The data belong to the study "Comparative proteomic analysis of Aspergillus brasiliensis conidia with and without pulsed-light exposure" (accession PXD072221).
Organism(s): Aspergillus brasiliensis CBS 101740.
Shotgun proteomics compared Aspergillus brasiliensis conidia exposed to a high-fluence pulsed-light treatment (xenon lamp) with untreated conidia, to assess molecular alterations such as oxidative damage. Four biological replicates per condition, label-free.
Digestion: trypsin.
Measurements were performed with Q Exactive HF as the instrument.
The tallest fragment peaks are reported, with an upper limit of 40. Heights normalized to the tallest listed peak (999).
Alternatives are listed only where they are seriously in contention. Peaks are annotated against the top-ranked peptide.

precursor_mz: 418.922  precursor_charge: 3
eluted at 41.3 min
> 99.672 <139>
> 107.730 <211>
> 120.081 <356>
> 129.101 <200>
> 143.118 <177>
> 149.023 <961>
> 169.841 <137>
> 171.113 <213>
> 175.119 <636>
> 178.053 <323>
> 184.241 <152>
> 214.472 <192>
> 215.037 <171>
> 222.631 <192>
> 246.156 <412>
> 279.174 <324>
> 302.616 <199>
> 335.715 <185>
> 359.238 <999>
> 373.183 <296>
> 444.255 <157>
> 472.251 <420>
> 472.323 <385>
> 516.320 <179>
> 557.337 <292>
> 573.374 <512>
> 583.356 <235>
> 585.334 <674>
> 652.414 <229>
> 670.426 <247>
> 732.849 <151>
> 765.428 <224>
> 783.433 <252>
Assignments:
  175.12 y1 +R
  246.16 y2 +A
  359.24 y3 +I
  472.32 y4 +L
  573.37 y5 +T
  670.43 y6 +P
  335.72 y6++
  373.18 b3 +TDR
  472.25 b4 +V
  585.33 b5 +L
  783.43 b7 +PT
  652.41 y6-H2O
  765.43 b7-H2O
  444.26 a4
  557.34 a5
Call: TDRVLPTLIAR
Estimated confidence: firm
PTMs: none; Monoisotopic mass: 1253.7456 Da; Matched intensity: 57%; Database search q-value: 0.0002; Taxon: Aspergillus brasiliensis; Residues whose order the peaks leave open: T1-R3